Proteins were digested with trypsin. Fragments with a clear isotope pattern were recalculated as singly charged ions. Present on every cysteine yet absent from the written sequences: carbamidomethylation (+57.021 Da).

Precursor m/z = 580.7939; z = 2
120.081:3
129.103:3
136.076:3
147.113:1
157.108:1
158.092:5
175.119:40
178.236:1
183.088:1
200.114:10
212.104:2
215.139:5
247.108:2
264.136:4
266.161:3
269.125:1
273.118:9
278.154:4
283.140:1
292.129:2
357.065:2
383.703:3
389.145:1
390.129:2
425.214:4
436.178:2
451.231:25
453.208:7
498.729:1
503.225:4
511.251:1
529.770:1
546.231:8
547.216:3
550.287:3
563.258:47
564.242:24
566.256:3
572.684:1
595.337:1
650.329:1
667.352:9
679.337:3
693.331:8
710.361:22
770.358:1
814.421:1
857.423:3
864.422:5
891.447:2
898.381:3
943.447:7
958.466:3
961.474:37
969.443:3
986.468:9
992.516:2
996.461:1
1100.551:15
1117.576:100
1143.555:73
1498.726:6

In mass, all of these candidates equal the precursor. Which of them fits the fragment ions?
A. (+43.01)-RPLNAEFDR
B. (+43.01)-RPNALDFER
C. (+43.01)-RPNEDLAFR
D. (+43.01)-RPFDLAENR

Which one? B, (+43.01)-RPNALDFER. b and y ions with a match: 7 for A, 11 for B, 5 for C and 5 for D.

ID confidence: 0.85
Peak assignments: 120.081 is imm(F); 157.108 is y1-H2O; 158.092 is y1-NH3; 175.119 is y1; 200.114 is b1; 283.140 is internal-PNA; 451.231 is y3; 511.251 is internal-PNALD; 566.256 is y4; 595.337 is b5; 679.337 is y5; 693.331 is b6-NH3; 710.361 is b6; 857.423 is b7; 864.422 is y7; 961.474 is y8; 969.443 is b8-NH3; 986.468 is b8